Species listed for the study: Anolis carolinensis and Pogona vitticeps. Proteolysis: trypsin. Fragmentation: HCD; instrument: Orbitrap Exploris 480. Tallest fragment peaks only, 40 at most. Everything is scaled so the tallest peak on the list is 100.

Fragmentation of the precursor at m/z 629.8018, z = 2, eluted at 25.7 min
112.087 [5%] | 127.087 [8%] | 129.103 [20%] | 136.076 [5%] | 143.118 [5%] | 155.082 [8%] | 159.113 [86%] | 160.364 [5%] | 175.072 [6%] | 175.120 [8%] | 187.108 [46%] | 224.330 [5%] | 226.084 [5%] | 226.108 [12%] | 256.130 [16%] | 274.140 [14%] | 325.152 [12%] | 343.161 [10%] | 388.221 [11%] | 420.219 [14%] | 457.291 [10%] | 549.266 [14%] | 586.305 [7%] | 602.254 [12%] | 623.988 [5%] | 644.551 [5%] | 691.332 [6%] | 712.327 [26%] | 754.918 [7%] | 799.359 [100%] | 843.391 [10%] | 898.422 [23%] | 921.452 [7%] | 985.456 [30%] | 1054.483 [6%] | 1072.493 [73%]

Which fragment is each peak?
175.120 y(1); 420.219 y(4); 549.266 y(5); 712.327 y(6); 799.359 y(7); 898.422 y(8); 985.456 y(9); 1072.493 y(10); 187.108 b(2); 274.140 b(3); 1054.483 y(10)-H2O; 256.130 b(3)-H2O; 343.161 b(4)-H2O; 159.113 a(2); 175.072 internal SS; 112.087 imm R-NH3; 136.076 imm Y

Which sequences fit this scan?
SVSSVSYESASR
Estimated confidence: 99%

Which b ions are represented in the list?
b2 and b3.

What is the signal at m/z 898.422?
The ion y(8) accounts for m/z 898.422: the last 8 residues (VSYESASR), charge 1+.